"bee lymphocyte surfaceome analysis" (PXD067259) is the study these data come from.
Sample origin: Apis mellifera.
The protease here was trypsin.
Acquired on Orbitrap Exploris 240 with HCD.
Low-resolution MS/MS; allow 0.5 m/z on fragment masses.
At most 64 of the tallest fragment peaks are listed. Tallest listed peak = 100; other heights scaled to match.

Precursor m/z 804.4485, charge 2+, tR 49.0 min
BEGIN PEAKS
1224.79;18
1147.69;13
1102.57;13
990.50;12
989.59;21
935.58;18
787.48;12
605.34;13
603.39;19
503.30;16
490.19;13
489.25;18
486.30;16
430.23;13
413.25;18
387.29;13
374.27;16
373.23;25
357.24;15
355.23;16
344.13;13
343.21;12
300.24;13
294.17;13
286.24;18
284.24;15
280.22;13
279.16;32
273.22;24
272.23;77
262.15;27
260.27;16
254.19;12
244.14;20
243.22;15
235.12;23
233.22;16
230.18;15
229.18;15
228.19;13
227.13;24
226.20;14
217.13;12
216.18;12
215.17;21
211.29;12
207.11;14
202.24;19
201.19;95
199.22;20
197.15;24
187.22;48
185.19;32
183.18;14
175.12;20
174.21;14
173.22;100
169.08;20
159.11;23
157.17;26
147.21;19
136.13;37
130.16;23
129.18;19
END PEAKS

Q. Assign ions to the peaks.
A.
y1	147.21
y2	260.27
y3	373.23
y5	603.39
b2	201.19
b3	272.23
b5	486.30
y1-H2O	129.18
y1-NH3	130.16
y2-NH3	243.22
y3-H2O	355.23
b2-H2O	183.18
b3-H2O	254.19
a2	173.22
a3	244.14
a4	357.24
Y immonium	136.13

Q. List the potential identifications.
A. TVAITGLDAYTELLK (prob. 0.99)

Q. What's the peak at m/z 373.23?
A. mz=373.23; ion=y3; description=the last 3 residues (LLK), charge 1+

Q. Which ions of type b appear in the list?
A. b2, b3 and b5.

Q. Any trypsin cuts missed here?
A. There are none.